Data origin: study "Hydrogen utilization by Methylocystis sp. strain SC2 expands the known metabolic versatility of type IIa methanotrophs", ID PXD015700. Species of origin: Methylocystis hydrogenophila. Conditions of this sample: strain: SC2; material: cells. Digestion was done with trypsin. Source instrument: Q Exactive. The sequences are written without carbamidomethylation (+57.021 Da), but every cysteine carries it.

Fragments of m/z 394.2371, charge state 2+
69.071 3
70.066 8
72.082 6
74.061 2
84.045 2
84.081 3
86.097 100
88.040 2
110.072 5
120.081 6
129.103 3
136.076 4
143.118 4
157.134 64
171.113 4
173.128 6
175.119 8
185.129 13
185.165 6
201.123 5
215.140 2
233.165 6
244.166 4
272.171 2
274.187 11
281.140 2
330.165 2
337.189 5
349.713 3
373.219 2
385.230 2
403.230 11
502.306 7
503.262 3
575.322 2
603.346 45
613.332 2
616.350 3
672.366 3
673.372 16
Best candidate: AITVEVR
Assignment confidence: good
Alternatives: nothing close
Mods: none; Molecular formula: C34H62N10O11; Precursor error: -0.4 ppm; Explained intensity: 73%
Peak identities: V immonium = 72.082, T immonium = 74.061, E-H2O immonium = 84.045, L/I immonium = 86.097, a2 = 157.134, internal-TV-CO = 173.128, y1 = 175.119, b2 = 185.129, internal-TV = 201.123, internal-IT = 215.140, y2 = 274.187, internal-TVE = 330.165, y6-H2O^2 = 349.713, p-H2O^2 = 385.230, y3 = 403.230, y5 = 603.346